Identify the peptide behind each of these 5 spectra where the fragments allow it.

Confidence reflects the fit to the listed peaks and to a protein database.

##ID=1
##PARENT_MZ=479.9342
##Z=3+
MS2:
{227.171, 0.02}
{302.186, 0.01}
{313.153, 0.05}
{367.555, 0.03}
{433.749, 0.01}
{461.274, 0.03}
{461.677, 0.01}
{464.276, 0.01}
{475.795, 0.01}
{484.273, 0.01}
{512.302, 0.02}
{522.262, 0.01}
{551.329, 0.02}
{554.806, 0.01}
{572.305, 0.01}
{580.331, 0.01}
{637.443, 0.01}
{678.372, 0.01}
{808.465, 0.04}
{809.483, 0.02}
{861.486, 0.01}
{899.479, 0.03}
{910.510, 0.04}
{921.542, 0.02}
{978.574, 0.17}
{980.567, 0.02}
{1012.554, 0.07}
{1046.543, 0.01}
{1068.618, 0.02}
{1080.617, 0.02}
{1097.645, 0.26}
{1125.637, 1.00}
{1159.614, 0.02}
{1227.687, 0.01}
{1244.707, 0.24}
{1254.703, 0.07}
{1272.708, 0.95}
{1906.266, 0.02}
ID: KHTGGK[hydroxyisobutyryl]ILGFFF [very weak]; K[hydroxyisobutyryl]HTGGKILGFFF [very weak]
These differ only in where the modification sits.
Peak identities for the leading candidate: y2 at 313.153 | b8++ at 461.274 | b10-NH3++ at 554.806 | b7 at 808.465 | b8 at 921.542 | b9 at 978.574 | a10 at 1097.645 | b10 at 1125.637 | a11 at 1244.707 | b11-H2O at 1254.703 | b11 at 1272.708

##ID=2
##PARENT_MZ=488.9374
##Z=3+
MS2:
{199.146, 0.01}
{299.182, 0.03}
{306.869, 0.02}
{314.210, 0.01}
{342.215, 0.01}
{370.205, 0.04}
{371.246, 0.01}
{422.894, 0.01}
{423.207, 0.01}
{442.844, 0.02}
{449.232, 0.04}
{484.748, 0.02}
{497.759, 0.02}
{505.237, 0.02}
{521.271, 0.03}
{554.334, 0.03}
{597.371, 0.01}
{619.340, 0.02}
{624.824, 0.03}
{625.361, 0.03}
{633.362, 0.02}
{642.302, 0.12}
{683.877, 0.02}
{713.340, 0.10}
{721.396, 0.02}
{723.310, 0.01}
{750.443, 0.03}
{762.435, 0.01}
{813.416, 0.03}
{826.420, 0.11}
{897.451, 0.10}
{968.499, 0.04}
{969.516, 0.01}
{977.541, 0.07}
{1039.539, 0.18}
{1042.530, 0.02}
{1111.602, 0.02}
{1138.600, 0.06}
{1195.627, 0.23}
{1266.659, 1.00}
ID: VVAGVAAALAHK[Carboxymethyl]YH [moderate]
Peak identities: b2 at 199.146 | y12+++ at 422.894 | y7++ at 449.232 | y8++ at 484.748 | y3 at 505.237 | y4 at 642.302 | y5 at 713.340 | y6 at 826.420 | y7 at 897.451 | y8 at 968.499 | y9 at 1039.539 | y10 at 1138.600 | y11 at 1195.627 | y12 at 1266.659

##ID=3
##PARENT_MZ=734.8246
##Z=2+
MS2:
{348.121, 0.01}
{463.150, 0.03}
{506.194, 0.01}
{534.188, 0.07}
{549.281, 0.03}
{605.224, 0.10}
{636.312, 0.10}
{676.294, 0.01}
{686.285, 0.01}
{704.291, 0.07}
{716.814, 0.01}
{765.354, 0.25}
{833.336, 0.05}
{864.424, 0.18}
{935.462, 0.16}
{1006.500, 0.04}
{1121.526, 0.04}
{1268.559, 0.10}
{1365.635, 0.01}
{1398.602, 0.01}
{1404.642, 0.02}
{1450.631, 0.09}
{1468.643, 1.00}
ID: AEM[Oxidation]DAAVESC[Carbamidomethyl]K[hydroxyisobutyryl]R [strong]
Peak identities: b3 at 348.121 | b4 at 463.150 | a5 at 506.194 | b5 at 534.188 | y3 at 549.281 | b6 at 605.224 | y4 at 636.312 | a7 at 676.294 | b7-H2O at 686.285 | b7 at 704.291 | y5 at 765.354 | b8 at 833.336 | y6 at 864.424 | y7 at 935.462 | y8 at 1006.500 | y9 at 1121.526 | y10 at 1268.559 | p at 1468.643

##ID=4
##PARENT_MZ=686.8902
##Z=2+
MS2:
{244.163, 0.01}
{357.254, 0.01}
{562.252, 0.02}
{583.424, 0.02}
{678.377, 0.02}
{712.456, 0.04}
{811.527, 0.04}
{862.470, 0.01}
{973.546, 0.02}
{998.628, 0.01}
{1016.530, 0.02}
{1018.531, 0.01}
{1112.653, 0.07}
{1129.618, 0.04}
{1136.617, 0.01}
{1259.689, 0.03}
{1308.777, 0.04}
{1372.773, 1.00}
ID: LM[Oxidation]DK[Carboxymethyl]VELLLPK [moderate]
Peak identities: y2 at 244.163 | y3 at 357.254 | b4 at 562.252 | y5 at 583.424 | p-NH3++ at 678.377 | y6 at 712.456 | y7 at 811.527 | b8 at 1016.530 | y9 at 1112.653 | b9 at 1129.618 | y10 at 1259.689 | p at 1372.773

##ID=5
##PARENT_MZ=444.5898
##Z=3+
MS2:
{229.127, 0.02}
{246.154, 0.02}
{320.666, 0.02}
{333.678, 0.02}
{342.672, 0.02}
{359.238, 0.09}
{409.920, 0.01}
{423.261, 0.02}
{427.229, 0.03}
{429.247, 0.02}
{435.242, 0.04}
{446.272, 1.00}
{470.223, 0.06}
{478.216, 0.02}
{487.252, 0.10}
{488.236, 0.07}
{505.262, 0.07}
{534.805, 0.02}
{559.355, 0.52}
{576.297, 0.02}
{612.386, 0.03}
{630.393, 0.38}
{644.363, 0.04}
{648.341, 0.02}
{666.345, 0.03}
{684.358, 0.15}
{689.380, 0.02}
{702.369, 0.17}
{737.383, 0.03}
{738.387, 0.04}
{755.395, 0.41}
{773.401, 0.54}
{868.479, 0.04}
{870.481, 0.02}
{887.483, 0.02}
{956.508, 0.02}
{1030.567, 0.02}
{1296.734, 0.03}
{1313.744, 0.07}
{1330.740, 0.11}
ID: EKETK[hydroxyisobutyryl]ALSLAR [strong]
Peak identities: y2-NH3 at 229.127 | y2 at 246.154 | y3 at 359.238 | y4-NH3 at 429.247 | b7-NH3++ at 435.242 | y4 at 446.272 | b4-H2O at 470.223 | b4 at 488.236 | b9-H2O++ at 534.805 | y5 at 559.355 | y6-H2O at 612.386 | y6 at 630.393 | b5-H2O at 684.358 | b5 at 702.369 | b6-H2O at 755.395 | b6 at 773.401 | b7-H2O at 868.479 | b8-NH3 at 956.508

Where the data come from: Sample species: Mus musculus. The study asks whether protein lactylation drives the transition from acute kidney injury to chronic kidney disease in mice. Severe and moderate ischemic AKI models (35 or 25 min bilateral renal ischemia) were compared, and the lactylome of kidney tissue was profiled over time after injury. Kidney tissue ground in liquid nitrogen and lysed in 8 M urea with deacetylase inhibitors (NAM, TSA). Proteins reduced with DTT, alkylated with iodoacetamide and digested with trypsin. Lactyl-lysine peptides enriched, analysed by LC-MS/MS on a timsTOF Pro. Enzyme: trypsin. Analysis was carried out on timsTOF Pro. Peaks come from MaxQuant's processed lists, in which most multiply charged fragments are given as 1+.